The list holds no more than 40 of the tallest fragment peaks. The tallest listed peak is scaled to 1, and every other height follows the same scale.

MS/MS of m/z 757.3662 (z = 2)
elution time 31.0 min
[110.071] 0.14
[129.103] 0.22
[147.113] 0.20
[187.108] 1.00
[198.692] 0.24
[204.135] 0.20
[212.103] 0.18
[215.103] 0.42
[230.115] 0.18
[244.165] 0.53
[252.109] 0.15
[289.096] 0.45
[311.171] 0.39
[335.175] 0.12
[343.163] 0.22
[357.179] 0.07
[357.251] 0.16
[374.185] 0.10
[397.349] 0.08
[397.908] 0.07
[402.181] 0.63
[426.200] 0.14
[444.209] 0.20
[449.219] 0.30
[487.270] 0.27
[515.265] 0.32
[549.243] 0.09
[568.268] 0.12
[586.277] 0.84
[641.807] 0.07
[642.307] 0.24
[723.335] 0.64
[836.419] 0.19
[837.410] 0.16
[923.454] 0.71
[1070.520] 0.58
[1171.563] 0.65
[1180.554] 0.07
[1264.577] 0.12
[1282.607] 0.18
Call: DVQTFSLHHNMGK [confident, 99%]
Elemental formula: C65H100N20O20S
Error: +2.3 ppm
Explained intensity: 65%
Order not shown by the fragments: D1-V2
Peak labels:
- H immonium, 110.071
- y1-H2O, 129.103
- y1, 147.113
- a2, 187.108
- y2, 204.135
- int QT-H2O, 212.103
- b2, 215.103
- int QT, 230.115
- int HN, 252.109
- y3, 335.175
- b3, 343.163
- b4-H2O, 426.200
- b4, 444.209
- y4, 449.219
- y5, 586.277
- y11-NH3^2, 641.807
- y6, 723.335
- y7, 836.419
- y8, 923.454
- y9, 1070.520
- y10, 1171.563
- y11-NH3, 1282.607

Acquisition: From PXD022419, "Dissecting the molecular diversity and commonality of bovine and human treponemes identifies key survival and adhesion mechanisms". Sample details: organism: Treponema phagedenis; material: cell pellet. The digesting enzyme was trypsin. The mass spectrometer was Q Exactive.